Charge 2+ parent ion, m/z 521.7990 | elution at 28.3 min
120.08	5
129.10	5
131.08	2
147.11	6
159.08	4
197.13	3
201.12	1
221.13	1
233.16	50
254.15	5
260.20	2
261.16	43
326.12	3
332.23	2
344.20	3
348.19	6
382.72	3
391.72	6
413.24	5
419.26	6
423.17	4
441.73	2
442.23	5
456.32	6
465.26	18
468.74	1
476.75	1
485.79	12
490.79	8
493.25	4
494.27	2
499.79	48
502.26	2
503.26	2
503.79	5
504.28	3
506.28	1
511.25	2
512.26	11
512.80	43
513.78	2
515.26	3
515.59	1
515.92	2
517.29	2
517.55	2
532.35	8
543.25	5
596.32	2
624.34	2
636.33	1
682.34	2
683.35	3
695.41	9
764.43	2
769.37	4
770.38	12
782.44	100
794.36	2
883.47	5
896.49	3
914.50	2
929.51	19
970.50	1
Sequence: IFSYLSGKK 0.99
Monoisotopic mass: 1041.5859 Da
Matched intensity: 64%
Neutral mass: 1041.583 Da
Fragment matches:
120.08	5 (imm(F))
129.10	5 (y1-H2O+)
131.08	2 (unassigned)
147.11	6 (y1+)
159.08	4 (unassigned)
197.13	3 (unassigned)
201.12	1 (int(LS))
221.13	1 (unassigned)
233.16	50 (a2+)
254.15	5 (unassigned)
260.20	2 (unassigned)
261.16	43 (b2+)
326.12	3 (unassigned)
332.23	2 (y3+)
344.20	3 (unassigned)
348.19	6 (b3+)
382.72	3 (y7-H2O++)
391.72	6 (y7++)
413.24	5 (unassigned)
419.26	6 (y4+)
423.17	4 (unassigned)
441.73	2 (unassigned)
442.23	5 (unassigned)
456.32	6 (unassigned)
465.26	18 (y8++)
468.74	1 (unassigned)
476.75	1 (unassigned)
485.79	12 (unassigned)
490.79	8 (unassigned)
493.25	4 (b4-H2O+)
494.27	2 (unassigned)
499.79	48 (unassigned)
502.26	2 (unassigned)
503.26	2 (unassigned)
503.79	5 (unassigned)
504.28	3 (unassigned)
506.28	1 (unassigned)
511.25	2 (b4+)
512.26	11 (unassigned)
512.80	43 (precursor-H2O++)
513.78	2 (unassigned)
515.26	3 (unassigned)
515.59	1 (unassigned)
515.92	2 (unassigned)
517.29	2 (unassigned)
517.55	2 (unassigned)
532.35	8 (y5+)
543.25	5 (unassigned)
596.32	2 (unassigned)
624.34	2 (b5+)
636.33	1 (unassigned)
682.34	2 (unassigned)
683.35	3 (unassigned)
695.41	9 (y6+)
764.43	2 (y7-H2O+)
769.37	4 (unassigned)
770.38	12 (unassigned)
782.44	100 (y7+)
794.36	2 (unassigned)
883.47	5 (unassigned)
896.49	3 (b8+)
914.50	2 (unassigned)
929.51	19 (y8+)
970.50	1 (unassigned)

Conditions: Recorded for this sample: run type: standard. Frag. method: HCD. Source: synthetic peptides.